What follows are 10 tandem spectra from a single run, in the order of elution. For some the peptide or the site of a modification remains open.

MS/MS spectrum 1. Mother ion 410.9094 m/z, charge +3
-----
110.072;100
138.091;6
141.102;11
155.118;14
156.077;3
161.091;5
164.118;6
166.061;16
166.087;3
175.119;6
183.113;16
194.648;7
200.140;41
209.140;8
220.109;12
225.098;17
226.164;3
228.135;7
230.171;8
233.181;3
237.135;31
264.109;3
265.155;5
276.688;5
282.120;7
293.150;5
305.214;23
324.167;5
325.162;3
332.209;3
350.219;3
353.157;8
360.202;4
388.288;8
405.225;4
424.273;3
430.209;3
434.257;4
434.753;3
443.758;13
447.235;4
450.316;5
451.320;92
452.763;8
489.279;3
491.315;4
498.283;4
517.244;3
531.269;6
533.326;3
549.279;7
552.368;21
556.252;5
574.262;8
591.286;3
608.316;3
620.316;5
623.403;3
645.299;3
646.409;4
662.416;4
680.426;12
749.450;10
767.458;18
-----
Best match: NLVHSGATK[+304.2071] (99%)
Elemental formula: C47[13C]7H92N14[15N]2O16
Precursor error: +0.9 ppm
From protein: Bleomycin hydrolase (BLMH, Q13867)
Marked peaks: Imm-H at 110.07, a2 at 200.14, int(VH-CO) at 209.14, int(HS) at 225.10, y1²⁺ at 226.16, b2 at 228.14, int(VH) at 237.14, int(HSG-H2O) at 264.11, y2²⁺ at 276.69, int(HSG) at 282.12, intact tag at 305.21, int(VHS) at 324.17, int(LVH) at 350.22, int(HSGA) at 353.16, y6-H2O²⁺ at 443.76, b4-NH3 at 447.24, y1 at 451.32, y6²⁺ at 452.76, y2 at 552.37, b6-NH3 at 591.29, b6 at 608.32, y3 at 623.40, y4-H2O at 662.42, y4 at 680.43, y5-H2O at 749.45, y5 at 767.46

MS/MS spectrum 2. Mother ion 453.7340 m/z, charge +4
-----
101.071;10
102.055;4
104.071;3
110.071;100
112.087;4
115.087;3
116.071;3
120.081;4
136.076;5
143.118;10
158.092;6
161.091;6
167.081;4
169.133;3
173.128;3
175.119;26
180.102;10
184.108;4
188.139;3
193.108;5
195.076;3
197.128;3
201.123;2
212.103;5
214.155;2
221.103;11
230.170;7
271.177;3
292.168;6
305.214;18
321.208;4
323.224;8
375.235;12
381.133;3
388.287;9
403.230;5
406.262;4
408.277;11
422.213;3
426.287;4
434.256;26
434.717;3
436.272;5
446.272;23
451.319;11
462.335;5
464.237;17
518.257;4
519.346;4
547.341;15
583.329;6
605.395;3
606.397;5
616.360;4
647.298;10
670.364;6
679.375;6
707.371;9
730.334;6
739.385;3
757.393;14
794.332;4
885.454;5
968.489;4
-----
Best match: [+304.2071]-ELC[+57.0215]HT[-18.0106]QSSHASLR (90%)
Elemental formula: C69[13C]7H123N23[15N]2O24S
Precursor error: -0.0 ppm
From protein: Ribosome-binding protein 1 (RRBP1, Q9P2E9)
Marked peaks: Imm-Q at 101.07, Imm-E at 102.06, Imm-H at 110.07, Imm-R-NH3 at 112.09, y1-NH3 at 158.09, int(SL-CO) at 173.13, y1 at 175.12, int(T[-18.0106]Q-CO) at 184.11, int(HT[-18.0106]-CO) at 193.11, int(SL) at 201.12, int(T[-18.0106]Q) at 212.10, int(HT[-18.0106]) at 221.10, y2-NH3 at 271.18, y5²⁺ at 292.17, intact tag at 305.21, y3 at 375.24, int(C[+57.0215]HT[-18.0106]) at 381.13, a1 at 406.26, b1 at 434.26, y8-NH3²⁺ at 434.72, y4 at 446.27, b5²⁺ at 464.24, a2 at 519.35, b2 at 547.34, y5 at 583.33, y6 at 670.36, a3 at 679.38, b3 at 707.37, y7-H2O at 739.39, y7 at 757.39, y8 at 885.45, y9 at 968.49

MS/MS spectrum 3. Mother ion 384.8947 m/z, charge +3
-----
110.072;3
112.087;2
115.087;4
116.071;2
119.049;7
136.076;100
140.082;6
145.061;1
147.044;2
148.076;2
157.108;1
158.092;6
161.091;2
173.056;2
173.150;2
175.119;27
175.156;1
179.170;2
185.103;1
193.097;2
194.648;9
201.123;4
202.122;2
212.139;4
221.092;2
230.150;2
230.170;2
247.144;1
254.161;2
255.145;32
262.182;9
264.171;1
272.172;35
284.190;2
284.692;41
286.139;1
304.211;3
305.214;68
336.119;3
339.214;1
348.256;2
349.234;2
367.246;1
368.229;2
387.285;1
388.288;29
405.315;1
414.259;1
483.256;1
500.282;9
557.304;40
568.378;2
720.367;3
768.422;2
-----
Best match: K[+304.2071]YGDIPR (75%); [+304.2071]-KYGDIPR (20%)
From protein: U6 snRNA-associated Sm-like protein LSm1 (LSM1, O15116)
Marked peaks, taking the likeliest candidate: Imm-R-NH3 at 112.09, Imm-Y at 136.08, int(GD-CO) at 145.06, y1-H2O at 157.11, y1-NH3 at 158.09, int(GD) at 173.06, y1 at 175.12, int(YG-CO) at 193.10, int(YG) at 221.09, y2-H2O at 254.16, y2-NH3 at 255.15, y2 at 272.17, int(GDI) at 286.14, intact tag at 305.21, int(YGD) at 336.12, y3-H2O at 367.25, y3-NH3 at 368.23, a1 at 405.32, y4-NH3 at 483.26, y4 at 500.28, y5 at 557.30, a2 at 568.38, y6 at 720.37, b4 at 768.42

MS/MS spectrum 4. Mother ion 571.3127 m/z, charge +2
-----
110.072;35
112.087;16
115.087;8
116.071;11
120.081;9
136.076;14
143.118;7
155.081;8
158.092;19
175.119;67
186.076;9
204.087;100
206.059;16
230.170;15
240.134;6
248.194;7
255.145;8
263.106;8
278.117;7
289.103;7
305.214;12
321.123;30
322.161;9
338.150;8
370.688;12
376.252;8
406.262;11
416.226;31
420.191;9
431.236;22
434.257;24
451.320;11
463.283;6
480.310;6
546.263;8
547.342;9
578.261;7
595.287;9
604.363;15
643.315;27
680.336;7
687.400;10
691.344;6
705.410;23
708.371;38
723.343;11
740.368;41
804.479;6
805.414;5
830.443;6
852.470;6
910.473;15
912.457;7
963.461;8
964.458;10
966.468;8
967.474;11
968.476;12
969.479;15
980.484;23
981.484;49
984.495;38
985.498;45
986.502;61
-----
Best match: [+304.2071]-ELGTVM[+31.9898]R (90%)
Elemental formula: C41[13C]7H85N11[15N]2O16S
Precursor error: -2.2 ppm
Marked peaks: Imm-R-NH3 at 112.09, y1-NH3 at 158.09, y1 at 175.12, intact tag at 305.21, y2-NH3 at 321.12, y2 at 338.15, a1 at 406.26, y3-NH3 at 420.19, b1 at 434.26, b2 at 547.34, y5-NH3 at 578.26, y5 at 595.29, b3 at 604.36, b4-H2O at 687.40, y6-NH3 at 691.34, b4 at 705.41, y6 at 708.37, b5 at 804.48

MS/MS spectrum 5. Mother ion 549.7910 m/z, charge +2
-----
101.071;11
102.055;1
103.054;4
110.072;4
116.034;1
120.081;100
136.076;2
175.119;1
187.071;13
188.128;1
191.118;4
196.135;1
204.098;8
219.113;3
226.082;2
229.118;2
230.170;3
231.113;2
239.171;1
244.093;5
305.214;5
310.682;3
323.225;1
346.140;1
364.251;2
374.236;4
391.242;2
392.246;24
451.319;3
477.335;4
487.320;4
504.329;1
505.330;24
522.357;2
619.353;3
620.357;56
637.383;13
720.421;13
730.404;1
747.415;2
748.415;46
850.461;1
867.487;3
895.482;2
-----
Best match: [+304.2071]-SIDQFAN (95%)
Elemental formula: C42[13C]7H76N10[15N]2O16
Precursor error: -0.3 ppm
From protein: U6 snRNA-associated Sm-like protein LSm1 (LSM1, O15116)
Marked peaks: Imm-Q at 101.07, y1-NH3 at 116.03, Imm-F at 120.08, y2-NH3 at 187.07, int(FA-CO) at 191.12, y2 at 204.10, int(FA) at 219.11, int(ID) at 229.12, int(DQ) at 244.09, intact tag at 305.21, a1 at 364.25, b1 at 392.25, a2 at 477.34, b2-H2O at 487.32, b2 at 505.33, b3 at 620.36, a4 at 720.42, b4-H2O at 730.40, b4 at 748.42, a5 at 867.49, b5 at 895.48

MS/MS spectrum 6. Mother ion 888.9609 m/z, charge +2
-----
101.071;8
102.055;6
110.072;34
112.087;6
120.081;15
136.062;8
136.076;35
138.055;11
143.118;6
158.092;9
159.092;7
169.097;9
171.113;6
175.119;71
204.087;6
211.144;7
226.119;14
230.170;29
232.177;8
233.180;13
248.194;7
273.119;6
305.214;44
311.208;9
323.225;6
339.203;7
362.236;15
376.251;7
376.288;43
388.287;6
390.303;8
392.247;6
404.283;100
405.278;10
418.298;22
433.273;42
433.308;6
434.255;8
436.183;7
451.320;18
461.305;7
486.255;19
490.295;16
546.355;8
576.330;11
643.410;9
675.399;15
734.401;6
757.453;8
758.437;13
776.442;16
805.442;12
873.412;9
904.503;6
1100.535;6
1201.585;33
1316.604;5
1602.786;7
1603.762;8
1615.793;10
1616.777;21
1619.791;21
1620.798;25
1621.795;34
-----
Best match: [+304.2071]-GVN[+0.9840]TGAVGSYIYDR (99%)
Elemental formula: C72[13C]7H122N18[15N]2O26
Precursor error: +3.2 ppm
From protein: Cysteine-rich protein 2 (CRIP2, P52943)
Marked peaks: Imm-R-NH3 at 112.09, Imm-Y at 136.08, y1-NH3 at 158.09, y1 at 175.12, y2-NH3 at 273.12, intact tag at 305.21, b1 at 362.24, a2 at 433.31, y3-NH3 at 436.18, b2 at 461.31, b3 at 576.33, b5 at 734.40, b6 at 805.44, y7 at 873.41, b7 at 904.50, y10 at 1100.54, y11 at 1201.59, y12 at 1316.60, b13 at 1602.79

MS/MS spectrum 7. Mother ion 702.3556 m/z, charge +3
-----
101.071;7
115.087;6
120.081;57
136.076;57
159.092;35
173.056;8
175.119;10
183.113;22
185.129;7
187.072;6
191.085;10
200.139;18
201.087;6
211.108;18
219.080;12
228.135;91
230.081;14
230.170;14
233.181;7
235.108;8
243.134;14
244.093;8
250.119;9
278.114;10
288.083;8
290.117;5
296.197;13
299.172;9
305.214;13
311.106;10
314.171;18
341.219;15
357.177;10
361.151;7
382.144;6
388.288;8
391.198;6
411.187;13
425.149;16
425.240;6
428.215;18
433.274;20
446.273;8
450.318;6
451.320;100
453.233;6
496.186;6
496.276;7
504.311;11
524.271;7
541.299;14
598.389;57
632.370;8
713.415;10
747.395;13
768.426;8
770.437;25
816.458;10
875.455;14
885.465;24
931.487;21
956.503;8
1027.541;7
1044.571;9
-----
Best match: LNLEAINYM[+15.9949]AADGDFK[+304.2071] (99%)
Elemental formula: C87[13C]7H146N20[15N]2O30S
Precursor error: -1.0 ppm
From protein: Galectin-1 (LGALS1, P09382)
Marked peaks: Imm-F at 120.08, Imm-Y at 136.08, int(DG) at 173.06, int(AI) at 185.13, int(AD) at 187.07, int(M[+15.9949]A-CO) at 191.09, a2 at 200.14, int(EA) at 201.09, b2-NH3 at 211.11, int(M[+15.9949]A) at 219.08, b2 at 228.14, int(LE) at 243.13, int(ADG) at 244.09, int(NY-CO) at 250.12, int(NY) at 278.11, int(DGD) at 288.08, int(M[+15.9949]AA) at 290.12, int(AIN) at 299.17, intact tag at 305.21, int(YM[+15.9949]) at 311.11, int(LEA) at 314.17, b3 at 341.22, int(NLE) at 357.18, int(YM[+15.9949]A) at 382.14, int(INY) at 391.20, int(NYM[+15.9949]) at 425.15, int(NLEA) at 428.22, y1 at 451.32, b4-NH3 at 453.23, int(NYM[+15.9949]A) at 496.19, b5-NH3 at 524.27, b5 at 541.30, y2 at 598.39, y3 at 713.42, b7 at 768.43, y4 at 770.44, y5 at 885.47, b8 at 931.49, y6 at 956.50, y7 at 1027.54

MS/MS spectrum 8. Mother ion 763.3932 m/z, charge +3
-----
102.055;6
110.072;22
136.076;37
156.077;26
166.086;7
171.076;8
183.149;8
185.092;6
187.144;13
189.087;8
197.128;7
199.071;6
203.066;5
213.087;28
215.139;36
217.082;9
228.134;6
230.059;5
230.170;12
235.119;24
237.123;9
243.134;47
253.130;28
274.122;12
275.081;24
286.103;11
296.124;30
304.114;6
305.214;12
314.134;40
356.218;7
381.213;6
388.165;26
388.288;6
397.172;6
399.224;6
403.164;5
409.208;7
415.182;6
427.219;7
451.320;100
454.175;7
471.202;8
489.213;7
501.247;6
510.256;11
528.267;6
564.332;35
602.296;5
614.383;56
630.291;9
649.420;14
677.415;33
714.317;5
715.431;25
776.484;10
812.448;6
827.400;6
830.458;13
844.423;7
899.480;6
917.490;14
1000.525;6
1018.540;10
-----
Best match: LEIC[+57.0215]NLTPDTLTSDTYK[+304.2071] (99%)
Elemental formula: C93[13C]7H163N21[15N]2O35S
Precursor error: -0.0 ppm
From protein: Calpain-2 catalytic subunit (CAPN2, P17655)
Marked peaks: Imm-E at 102.06, Imm-Y at 136.08, a2 at 215.14, b2 at 243.13, int(TSD-H2O) at 286.10, int(TPD-H2O) at 296.12, int(TSD) at 304.11, intact tag at 305.21, int(TPD) at 314.13, b3 at 356.22, int(IC[+57.0215]N) at 388.17, int(EIC[+57.0215]) at 403.16, int(TPDT) at 415.18, int(LTPD) at 427.22, y1 at 451.32, int(C[+57.0215]NLT) at 489.21, int(IC[+57.0215]NL) at 501.25, int(PDTLT) at 528.27, a5 at 602.30, y2 at 614.38, b5 at 630.29, y3 at 715.43, y4-H2O at 812.45, b7-NH3 at 827.40, y4 at 830.46, b7 at 844.42, y5-H2O at 899.48, y5 at 917.49, y6-H2O at 1000.53, y6 at 1018.54

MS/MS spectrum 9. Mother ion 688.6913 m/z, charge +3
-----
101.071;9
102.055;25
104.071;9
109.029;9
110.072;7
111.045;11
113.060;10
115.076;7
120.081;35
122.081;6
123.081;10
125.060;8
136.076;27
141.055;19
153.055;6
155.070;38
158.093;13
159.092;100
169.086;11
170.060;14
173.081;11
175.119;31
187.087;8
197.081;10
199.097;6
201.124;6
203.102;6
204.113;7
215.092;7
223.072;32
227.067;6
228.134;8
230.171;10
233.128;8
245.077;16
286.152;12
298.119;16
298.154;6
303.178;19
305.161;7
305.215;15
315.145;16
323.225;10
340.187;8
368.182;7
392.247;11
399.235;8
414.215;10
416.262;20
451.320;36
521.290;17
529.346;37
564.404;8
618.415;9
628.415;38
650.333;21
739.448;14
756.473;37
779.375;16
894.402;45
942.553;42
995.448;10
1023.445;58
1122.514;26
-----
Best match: [+304.2071]-SEEEDEVWQVIIGAR (99%)
Elemental formula: C84[13C]7H143N21[15N]2O31
Precursor error: +1.2 ppm
From protein: Diablo IAP-binding mitochondrial protein (DIABLO, Q9NR28)
Marked peaks: Imm-Q at 101.07, Imm-E at 102.06, y1-NH3 at 158.09, Imm-W at 159.09, y1 at 175.12, int(ED-H2O) at 227.07, int(QV) at 228.13, int(ED) at 245.08, y3-NH3 at 286.15, y3 at 303.18, intact tag at 305.22, int(WQ) at 315.15, b1 at 392.25, y4-NH3 at 399.24, int(VWQ) at 414.22, y4 at 416.26, b2 at 521.29, y5 at 529.35, y6 at 628.42, b3 at 650.33, y7-NH3 at 739.45, y7 at 756.47, b4 at 779.38, b5 at 894.40, y8 at 942.55, a6 at 995.45, b6 at 1023.45, b7 at 1122.51

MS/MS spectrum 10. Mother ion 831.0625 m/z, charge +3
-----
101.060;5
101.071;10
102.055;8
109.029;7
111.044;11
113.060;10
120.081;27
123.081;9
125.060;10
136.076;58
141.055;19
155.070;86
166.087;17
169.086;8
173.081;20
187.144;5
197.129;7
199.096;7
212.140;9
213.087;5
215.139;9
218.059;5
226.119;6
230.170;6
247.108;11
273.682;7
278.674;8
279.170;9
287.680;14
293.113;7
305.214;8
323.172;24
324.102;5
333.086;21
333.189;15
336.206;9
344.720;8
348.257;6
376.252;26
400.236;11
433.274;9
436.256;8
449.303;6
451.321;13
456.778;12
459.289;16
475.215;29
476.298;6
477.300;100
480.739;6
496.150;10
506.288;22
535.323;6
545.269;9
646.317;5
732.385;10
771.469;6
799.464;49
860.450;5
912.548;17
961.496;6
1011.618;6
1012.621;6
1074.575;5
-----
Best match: [+304.2071]-ATPPQIVNGDQYC[+57.0215]GDYELF (90%)
Elemental formula: C105[13C]7H164N24[15N]2O36S
Precursor error: -1.6 ppm
From protein: SH3 domain-binding glutamic acid-rich-like protein 3 (SH3BGRL3, Q9H299)
Marked peaks: Imm-Q at 101.07, Imm-E at 102.06, Imm-F at 120.08, Imm-Y at 136.08, y1 at 166.09, y2 at 279.17, intact tag at 305.21, int(PPQ) at 323.17, int(C[+57.0215]GD) at 333.09, a1 at 348.26, b1 at 376.25, int(PPQI) at 436.26, a2 at 449.30, b2-H2O at 459.29, b2 at 477.30, int(YC[+57.0215]GD) at 496.15, int(PPQIV) at 535.32, a5 at 771.47, b5 at 799.46, b6 at 912.55, b7 at 1011.62, b7+i at 1012.62

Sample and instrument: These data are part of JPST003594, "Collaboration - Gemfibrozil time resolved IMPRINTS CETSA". organism=Homo sapiens. PC3 cells treated with gemfibrozil or DMSO, heat-challenged at several temperatures, soluble proteins digested, TMT16 labelled and pooled per temperature, fractionated offline, analysed on a Q Exactive. The sample: strain: PC3; fraction: 5. Protein digestion was performed with trypsin. The measurements used Q Exactive as the mass spectrometer and HCD for fragmentation.